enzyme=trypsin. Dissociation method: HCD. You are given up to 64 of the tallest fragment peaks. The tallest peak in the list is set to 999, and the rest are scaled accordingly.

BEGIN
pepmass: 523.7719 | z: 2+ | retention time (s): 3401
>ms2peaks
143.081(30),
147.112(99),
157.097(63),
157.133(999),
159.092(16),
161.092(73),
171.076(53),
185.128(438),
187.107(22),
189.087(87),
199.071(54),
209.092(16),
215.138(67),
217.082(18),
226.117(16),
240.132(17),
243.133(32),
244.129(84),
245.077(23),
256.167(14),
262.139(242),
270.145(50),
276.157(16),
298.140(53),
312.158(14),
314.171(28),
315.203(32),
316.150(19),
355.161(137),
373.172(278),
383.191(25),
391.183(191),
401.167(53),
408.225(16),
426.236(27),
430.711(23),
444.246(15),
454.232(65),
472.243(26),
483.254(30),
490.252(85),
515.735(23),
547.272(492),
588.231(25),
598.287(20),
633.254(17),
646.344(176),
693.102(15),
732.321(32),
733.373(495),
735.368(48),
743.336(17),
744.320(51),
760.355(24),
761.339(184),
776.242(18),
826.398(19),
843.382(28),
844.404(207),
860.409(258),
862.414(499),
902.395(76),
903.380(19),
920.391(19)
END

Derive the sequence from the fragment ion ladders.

For the precursor at m/z 523.7719 in charge state 2+, the neutral mass is 1045.529 Da.

The y ions, taken from the C-terminus, build up from water plus a proton (19.018):
y1 147.112: +128.094 = K
y2 262.139: +115.027 = D
y3 391.183: +129.044 = E
y4 490.252: +99.069 = V
y5 547.272: +57.020 = G
y6 646.344: +99.072 = V
y7 733.373: +87.029 = S
y8 862.414: +129.041 = E
Difference between MH+ and the last y ion: 184.12 = possibly A + L/I

b-ion ladder, read starting at the N-terminus, from a single proton (1.007):
b2 185.128: +184.121 = possibly A + L/I
b3 314.171: +129.043 = E

Partial sequence: <gap 184.121>ESVGVEDK.

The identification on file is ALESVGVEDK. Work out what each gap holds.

The gap of 184.121 is AL, calculated 184.121.
The whole peptide comes to 1045.529 Da, against 1045.529 measured.

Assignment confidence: secure
Fragment assignments: 147.112 (y1) | 157.097 (VG internal) | 157.133 (a2) | 185.128 (b2) | 187.107 (SV internal) | 189.087 (ES-CO internal) | 199.071 (ES-H2O internal) | 215.138 (LE-CO internal) | 217.082 (ES internal) | 243.133 (LE internal) | 244.129 (y2-H2O) | 245.077 (ED internal) | 256.167 (VGV internal) | 262.139 (y2) | 298.140 (ESV-H2O internal) | 314.171 (b3) | 316.150 (ESV internal) | 373.172 (y3-H2O) | 383.191 (b4-H2O) | 391.183 (y3) | 401.167 (GVED internal) | 472.243 (y4-H2O) | 490.252 (y4) | 547.272 (y5) | 646.344 (y6) | 733.373 (y7) | 844.404 (y8-H2O) | 862.414 (y8)